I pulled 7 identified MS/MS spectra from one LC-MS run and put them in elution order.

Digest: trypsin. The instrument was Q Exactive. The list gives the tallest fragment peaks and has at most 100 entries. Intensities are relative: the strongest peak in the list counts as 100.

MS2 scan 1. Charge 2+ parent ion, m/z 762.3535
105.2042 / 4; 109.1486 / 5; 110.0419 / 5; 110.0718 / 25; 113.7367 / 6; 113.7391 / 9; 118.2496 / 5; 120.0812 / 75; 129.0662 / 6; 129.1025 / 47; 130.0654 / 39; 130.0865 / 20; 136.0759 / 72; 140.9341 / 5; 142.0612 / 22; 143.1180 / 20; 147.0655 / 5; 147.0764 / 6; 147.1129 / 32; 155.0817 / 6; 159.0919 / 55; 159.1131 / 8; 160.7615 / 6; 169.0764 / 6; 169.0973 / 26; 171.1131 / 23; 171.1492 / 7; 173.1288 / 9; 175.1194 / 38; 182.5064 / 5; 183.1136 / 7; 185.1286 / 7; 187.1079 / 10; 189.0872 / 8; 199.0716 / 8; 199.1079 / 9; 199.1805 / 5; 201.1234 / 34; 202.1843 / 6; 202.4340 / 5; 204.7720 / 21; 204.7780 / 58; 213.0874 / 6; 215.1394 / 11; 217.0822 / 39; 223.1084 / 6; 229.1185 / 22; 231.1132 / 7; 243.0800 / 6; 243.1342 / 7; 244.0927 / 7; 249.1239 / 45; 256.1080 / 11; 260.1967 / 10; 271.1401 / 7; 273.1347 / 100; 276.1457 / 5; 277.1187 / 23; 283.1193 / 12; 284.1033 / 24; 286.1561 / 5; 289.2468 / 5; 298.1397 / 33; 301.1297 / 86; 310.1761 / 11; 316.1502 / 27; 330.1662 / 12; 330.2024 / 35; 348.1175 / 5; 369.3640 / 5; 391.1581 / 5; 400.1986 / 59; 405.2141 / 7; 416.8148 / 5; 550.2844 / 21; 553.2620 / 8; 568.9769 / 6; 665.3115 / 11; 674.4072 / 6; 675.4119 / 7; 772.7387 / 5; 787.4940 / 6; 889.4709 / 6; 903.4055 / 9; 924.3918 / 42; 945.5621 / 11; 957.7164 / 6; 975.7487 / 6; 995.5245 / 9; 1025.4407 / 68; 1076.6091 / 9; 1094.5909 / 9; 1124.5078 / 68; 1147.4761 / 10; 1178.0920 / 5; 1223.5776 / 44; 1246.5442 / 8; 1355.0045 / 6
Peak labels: 175.12 = y1; 550.28 = y4; 665.31 = y5; 924.39 = y8; 1025.44 = y9; 1124.51 = y10; 1223.58 = y11; 301.13 = b2; 400.20 = b3; 283.12 = b2-H2O; 284.10 = b2-NH3; 273.13 = a2; 159.09 = Imm-W
Best candidate: NWVVTGSDDMMLR
ID confidence: confident, 99%
Lower-ranked matches: -
Precursor error: +1.1 ppm | Neutral mass: 1522.692 Da

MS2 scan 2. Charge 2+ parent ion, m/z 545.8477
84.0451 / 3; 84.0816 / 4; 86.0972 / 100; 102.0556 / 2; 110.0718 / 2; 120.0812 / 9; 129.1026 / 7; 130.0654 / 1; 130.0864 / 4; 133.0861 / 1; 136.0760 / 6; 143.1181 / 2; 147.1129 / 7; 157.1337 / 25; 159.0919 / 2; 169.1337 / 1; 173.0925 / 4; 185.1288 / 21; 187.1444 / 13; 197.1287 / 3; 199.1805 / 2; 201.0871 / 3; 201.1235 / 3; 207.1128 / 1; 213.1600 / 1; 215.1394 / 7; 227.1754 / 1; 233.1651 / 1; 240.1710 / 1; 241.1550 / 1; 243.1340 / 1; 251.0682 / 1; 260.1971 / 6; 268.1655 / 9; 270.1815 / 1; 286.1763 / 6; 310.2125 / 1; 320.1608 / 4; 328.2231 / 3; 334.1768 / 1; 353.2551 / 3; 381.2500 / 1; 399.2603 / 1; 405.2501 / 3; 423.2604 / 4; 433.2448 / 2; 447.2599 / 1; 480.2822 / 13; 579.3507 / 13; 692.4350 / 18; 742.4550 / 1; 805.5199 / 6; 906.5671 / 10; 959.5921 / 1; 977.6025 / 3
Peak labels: 147.11 = y1; 260.20 = y2; 423.26 = y3; 480.28 = y4; 579.35 = y5; 692.44 = y6; 805.52 = y7; 906.57 = y8; 977.60 = y9; 185.13 = b2; 286.18 = b3; 399.26 = b4; 129.10 = y1-H2O; 130.09 = y1-NH3; 405.25 = y3-H2O; 959.59 = y9-H2O; 268.17 = b3-H2O; 381.25 = b4-H2O; 157.13 = a2; 173.09 = int. AT; 187.14 = int. TL-CO; 197.13 = int. TL-H2O; 199.18 = int. LL-CO; 213.16 = int. LV; 215.14 = int. TL; 227.18 = int. LL; 270.18 = int. LVG; 310.21 = int. TLL-H2O; 320.16 = int. VGY; 328.22 = int. TLL; 334.18 = int. GYL; 433.24 = int. LVGY; 84.08 = Imm-K-NH3; 86.10 = Imm-L/I; 136.08 = Imm-Y
Best candidate: IATLLVGYLK
ID confidence: confident, 99%
Lower-ranked matches: -
Precursor error: +1.0 ppm | Neutral mass: 1089.681 Da

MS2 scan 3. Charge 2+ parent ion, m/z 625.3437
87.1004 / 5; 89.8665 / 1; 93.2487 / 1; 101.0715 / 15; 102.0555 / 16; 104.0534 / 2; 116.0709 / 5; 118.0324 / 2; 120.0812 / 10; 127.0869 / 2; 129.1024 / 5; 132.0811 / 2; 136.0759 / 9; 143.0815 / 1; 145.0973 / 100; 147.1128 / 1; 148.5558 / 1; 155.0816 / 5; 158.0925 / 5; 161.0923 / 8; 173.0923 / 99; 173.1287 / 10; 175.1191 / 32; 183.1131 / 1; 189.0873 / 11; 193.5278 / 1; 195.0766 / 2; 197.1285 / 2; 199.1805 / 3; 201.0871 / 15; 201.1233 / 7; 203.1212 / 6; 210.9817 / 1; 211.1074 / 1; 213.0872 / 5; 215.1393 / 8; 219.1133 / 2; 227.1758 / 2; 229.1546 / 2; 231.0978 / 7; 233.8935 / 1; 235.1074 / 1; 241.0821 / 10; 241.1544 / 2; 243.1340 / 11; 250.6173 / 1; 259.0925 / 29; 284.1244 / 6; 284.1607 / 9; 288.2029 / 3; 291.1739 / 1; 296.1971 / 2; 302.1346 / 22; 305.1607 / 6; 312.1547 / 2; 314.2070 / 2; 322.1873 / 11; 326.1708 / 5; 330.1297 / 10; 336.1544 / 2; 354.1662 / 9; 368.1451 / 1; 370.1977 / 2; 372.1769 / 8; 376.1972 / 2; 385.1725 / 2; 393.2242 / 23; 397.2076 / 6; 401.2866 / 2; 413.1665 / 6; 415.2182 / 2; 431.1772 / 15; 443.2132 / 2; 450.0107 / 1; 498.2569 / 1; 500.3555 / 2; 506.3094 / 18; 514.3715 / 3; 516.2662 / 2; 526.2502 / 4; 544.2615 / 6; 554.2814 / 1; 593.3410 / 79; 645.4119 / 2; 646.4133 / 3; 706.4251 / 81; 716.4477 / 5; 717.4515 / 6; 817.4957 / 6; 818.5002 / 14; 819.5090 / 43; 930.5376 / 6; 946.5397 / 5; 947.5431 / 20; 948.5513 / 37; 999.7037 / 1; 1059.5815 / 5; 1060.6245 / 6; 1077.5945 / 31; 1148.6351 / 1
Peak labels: 175.12 = y1; 322.19 = y2; 393.22 = y3; 506.31 = y4; 593.34 = y5; 706.43 = y6; 819.51 = y7; 948.55 = y8; 1077.59 = y9; 1148.64 = y10; 173.09 = b2; 302.13 = b3; 431.18 = b4; 544.26 = b5; 158.09 = y1-NH3; 305.16 = y2-NH3; 376.20 = y3-NH3; 930.54 = y8-H2O; 1059.58 = y9-H2O; 155.08 = b2-H2O; 284.12 = b3-H2O; 413.17 = b4-H2O; 526.25 = b5-H2O; 145.10 = a2; 516.27 = a5; 173.13 = int. LS-CO; 183.11 = int. LS-H2O; 199.18 = int. LL-CO; 201.09 = int. AE; 201.12 = int. LS; 215.14 = int. EL-CO; 219.11 = int. AF; 227.18 = int. LL; 231.10 = int. EE-CO; 241.08 = int. EE-H2O; 243.13 = int. EL; 259.09 = int. EE; 296.20 = int. LLS-H2O; 314.21 = int. LLS; 330.13 = int. AEE; 354.17 = int. EEL-H2O; 372.18 = int. EEL; 443.21 = int. AEEL; 102.06 = Imm-E; 120.08 = Imm-F
Best candidate: TAEELLSIAFR
ID confidence: confident, 99%
Lower-ranked matches: -
Precursor error: +1.2 ppm | Neutral mass: 1248.673 Da

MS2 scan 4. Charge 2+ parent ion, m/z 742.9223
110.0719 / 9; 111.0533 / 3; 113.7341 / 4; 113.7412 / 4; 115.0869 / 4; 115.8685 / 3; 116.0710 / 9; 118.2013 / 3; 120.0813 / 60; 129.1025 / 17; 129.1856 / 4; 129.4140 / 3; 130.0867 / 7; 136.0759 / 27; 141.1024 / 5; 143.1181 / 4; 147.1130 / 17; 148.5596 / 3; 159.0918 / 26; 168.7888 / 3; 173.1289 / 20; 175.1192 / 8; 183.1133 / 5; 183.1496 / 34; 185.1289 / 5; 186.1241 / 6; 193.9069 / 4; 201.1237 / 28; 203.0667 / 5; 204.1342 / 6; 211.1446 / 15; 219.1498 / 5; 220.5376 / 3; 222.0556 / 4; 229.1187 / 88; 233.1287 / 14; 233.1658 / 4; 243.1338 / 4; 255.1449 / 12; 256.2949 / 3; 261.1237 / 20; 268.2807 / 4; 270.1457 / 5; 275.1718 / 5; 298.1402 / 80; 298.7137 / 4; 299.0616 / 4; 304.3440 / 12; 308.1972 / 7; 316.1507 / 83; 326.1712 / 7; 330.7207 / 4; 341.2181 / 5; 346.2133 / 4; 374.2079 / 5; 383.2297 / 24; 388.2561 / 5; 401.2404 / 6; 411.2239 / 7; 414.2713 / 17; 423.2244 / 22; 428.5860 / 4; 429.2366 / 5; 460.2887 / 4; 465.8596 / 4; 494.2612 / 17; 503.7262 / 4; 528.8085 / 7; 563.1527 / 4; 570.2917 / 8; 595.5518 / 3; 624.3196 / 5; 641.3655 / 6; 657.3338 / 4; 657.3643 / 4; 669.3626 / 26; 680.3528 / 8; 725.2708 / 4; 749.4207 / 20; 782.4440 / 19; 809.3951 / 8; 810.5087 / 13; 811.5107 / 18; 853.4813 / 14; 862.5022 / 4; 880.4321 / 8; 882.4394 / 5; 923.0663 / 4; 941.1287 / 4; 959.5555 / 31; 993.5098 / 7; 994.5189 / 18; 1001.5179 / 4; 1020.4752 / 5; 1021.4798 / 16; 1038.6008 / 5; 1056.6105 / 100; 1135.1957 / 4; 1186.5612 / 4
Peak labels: 147.11 = y1; 204.13 = y2; 275.17 = y3; 388.26 = y4; 749.42 = y7; 862.50 = y8; 959.56 = y9; 1056.61 = y10; 528.81 = y10++; 229.12 = b2; 316.15 = b3; 429.24 = b4; 129.10 = y1-H2O; 130.09 = y1-NH3; 186.12 = y2-H2O; 1038.60 = y10-H2O; 298.14 = b3-H2O; 411.22 = b4-H2O; 201.12 = a2; 401.24 = a4; 183.15 = int. LP-CO; 185.13 = int. LA; 203.07 = int. DS; 211.14 = int. LP; 308.20 = int. LPP; 326.17 = int. PID; 341.22 = int. VLAG; 423.22 = int. PPID; 570.29 = int. PPIDF; 669.36 = int. PPIDFV; 120.08 = Imm-F
Best candidate: IDSLPPIDFVLAGK
ID confidence: confident, 99%
Lower-ranked matches: -
Precursor error: +1.0 ppm | Neutral mass: 1483.830 Da

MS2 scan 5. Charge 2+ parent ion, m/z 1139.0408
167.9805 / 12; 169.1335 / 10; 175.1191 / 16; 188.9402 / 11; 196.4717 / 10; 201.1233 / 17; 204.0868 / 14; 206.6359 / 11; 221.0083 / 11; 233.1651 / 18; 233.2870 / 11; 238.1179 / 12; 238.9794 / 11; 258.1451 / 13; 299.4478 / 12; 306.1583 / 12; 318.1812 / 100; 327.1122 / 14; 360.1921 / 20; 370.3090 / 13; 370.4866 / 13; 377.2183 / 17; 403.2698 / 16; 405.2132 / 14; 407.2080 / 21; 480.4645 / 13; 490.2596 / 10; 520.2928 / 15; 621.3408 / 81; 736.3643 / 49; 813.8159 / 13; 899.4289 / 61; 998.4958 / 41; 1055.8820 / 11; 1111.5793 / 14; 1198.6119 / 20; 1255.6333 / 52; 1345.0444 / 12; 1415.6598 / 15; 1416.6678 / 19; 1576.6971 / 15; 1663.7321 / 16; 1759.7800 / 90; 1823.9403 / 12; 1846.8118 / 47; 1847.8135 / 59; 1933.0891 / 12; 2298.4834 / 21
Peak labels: 175.12 = y1; 306.16 = y2; 407.21 = y3; 520.29 = y4; 621.34 = y5; 736.36 = y6; 899.43 = y7; 998.50 = y8; 1111.58 = y9; 1198.61 = y10; 1255.63 = y11; 1415.66 = y12; 1759.78 = y15; 1846.81 = y16; 318.18 = b3; 201.12 = int. IS; 258.15 = int. GSL; 405.21 = int. GFIS; 1416.67 = y12 13C; 1847.81 = y16 13C
Best candidate: LGFISPSC[Carbamidomethyl]C[Carbamidomethyl]GSLVYDTLTMR
ID confidence: confident, 99%
Lower-ranked matches: -
Precursor error: +1.4 ppm | Neutral mass: 2276.067 Da

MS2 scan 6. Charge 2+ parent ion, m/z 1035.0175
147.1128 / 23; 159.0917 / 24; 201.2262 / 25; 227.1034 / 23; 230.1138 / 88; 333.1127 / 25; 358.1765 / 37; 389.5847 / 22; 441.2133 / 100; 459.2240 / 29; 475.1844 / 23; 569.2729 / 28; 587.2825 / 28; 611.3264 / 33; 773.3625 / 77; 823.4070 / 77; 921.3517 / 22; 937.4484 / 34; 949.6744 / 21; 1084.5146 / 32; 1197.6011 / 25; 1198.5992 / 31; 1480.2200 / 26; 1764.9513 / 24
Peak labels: 147.11 = y1; 611.33 = y5; 823.41 = y7; 937.45 = y8; 1084.51 = y9; 1197.60 = y10; 358.18 = b3; 459.22 = b4; 587.28 = b5; 773.36 = b6; 441.21 = b4-H2O; 569.27 = b5-H2O; 230.11 = int. TQ; 159.09 = Imm-W; 1198.60 = y10 13C
Best candidate: [Gln->pyro-Glu]-QFVTQWVIFNPDHNVNK
ID confidence: confident, 99%
Lower-ranked matches: -
Precursor error: +1.8 ppm | Neutral mass: 2068.020 Da

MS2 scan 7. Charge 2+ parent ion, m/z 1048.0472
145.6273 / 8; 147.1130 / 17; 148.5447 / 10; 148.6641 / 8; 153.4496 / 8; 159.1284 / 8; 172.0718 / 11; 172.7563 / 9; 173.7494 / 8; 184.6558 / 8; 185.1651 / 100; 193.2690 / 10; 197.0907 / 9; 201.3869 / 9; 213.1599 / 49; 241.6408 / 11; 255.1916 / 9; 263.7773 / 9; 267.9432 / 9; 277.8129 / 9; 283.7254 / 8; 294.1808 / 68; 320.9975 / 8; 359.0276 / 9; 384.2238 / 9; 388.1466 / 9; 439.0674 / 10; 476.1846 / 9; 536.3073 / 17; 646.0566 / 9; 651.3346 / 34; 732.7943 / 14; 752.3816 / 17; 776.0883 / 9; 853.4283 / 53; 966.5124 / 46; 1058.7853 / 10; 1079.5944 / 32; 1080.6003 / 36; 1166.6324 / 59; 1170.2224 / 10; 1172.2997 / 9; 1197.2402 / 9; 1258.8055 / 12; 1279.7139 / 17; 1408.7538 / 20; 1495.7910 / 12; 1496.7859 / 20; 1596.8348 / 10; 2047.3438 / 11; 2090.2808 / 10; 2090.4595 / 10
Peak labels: 147.11 = y1; 294.18 = y2; 536.31 = y4; 651.33 = y5; 752.38 = y6; 853.43 = y7; 966.51 = y8; 1079.59 = y9; 1166.63 = y10; 1279.71 = y11; 1408.75 = y12; 1495.79 = y13; 1596.83 = y14; 213.16 = b2; 384.22 = b4; 185.17 = a2; 172.07 = int. GN; 388.15 = int. GNDT; 1080.60 = y9 13C; 1496.79 = y13 13C
Best candidate: VLGNDTSELSLITTDLEFK
ID confidence: confident, 99%
Lower-ranked matches: -
Precursor error: +3.2 ppm | Neutral mass: 2094.080 Da